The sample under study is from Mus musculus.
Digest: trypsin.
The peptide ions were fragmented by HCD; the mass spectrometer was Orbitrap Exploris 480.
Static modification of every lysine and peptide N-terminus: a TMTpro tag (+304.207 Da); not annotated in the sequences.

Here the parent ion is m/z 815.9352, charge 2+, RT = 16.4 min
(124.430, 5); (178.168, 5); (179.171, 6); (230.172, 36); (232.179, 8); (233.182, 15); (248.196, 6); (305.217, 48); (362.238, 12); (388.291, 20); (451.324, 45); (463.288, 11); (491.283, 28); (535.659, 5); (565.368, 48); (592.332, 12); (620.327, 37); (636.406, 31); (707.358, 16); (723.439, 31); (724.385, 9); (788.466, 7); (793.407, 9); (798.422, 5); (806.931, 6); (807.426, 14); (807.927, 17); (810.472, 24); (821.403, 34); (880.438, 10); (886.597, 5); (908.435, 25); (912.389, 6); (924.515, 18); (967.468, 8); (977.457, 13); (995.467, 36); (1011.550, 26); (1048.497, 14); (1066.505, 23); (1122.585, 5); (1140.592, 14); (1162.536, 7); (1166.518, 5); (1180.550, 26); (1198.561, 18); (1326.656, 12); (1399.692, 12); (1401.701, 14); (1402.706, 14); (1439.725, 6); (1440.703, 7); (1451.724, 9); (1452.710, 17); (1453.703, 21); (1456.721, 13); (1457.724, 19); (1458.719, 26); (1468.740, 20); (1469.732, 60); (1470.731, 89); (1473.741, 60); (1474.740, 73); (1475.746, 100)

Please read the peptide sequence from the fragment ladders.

In neutral form, the 2+ precursor at m/z 815.9352 has a mass of 1629.856 Da.

Start at 19.018 (water plus a proton) and follow the y series from the C-terminus:
y1 451.324: +432.306 = K(+304.21)
y2 565.368: +114.044 = N
y3 636.406: +71.038 = A
y4 723.439: +87.033 = S
y5 810.472: +87.033 = S
y6 924.515: +114.043 = N
y7 1011.550: +87.035 = S
y8 1140.592: +129.042 = E
Last y ion to whole peptide (MH+): 490.27 = a gap consistent with W, or A + D, or E + G, after taking off the terminal +304.21

b series, N-terminal residue first, counted from a proton (1.007):
b1 362.238: +361.231 = G with the terminal +304.21
b2 491.283: +129.045 = E
b3 620.327: +129.044 = E
b4 707.358: +87.031 = S
b5 821.403: +114.045 = N
b6 908.435: +87.032 = S
b7 995.467: +87.032 = S
b8 1066.505: +71.038 = A
b9 1180.550: +114.045 = N
End of the b ladder to MH+ - H2O: 432.30 = K(+304.21)

GEESNSSANK, calculated mass 1629.846 Da, is the peptide that was matched.

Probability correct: 99%
Peak annotations:
451.324	y1
565.368	y2
636.406	y3
723.439	y4
810.472	y5
924.515	y6
1011.550	y7
1140.592	y8
362.238	b1
491.283	b2
620.327	b3
707.358	b4
821.403	b5
908.435	b6
995.467	b7
1066.505	b8
1180.550	b9
1122.585	y8-H2O
977.457	b7-H2O
1048.497	b8-H2O
1162.536	b9-H2O
463.288	a2
592.332	a3
793.407	a5
880.438	a6
967.468	a7
806.931	precursor-H2O++
807.426	precursor-NH3++
305.217	tag ion
807.927	precursor-NH3++ isotope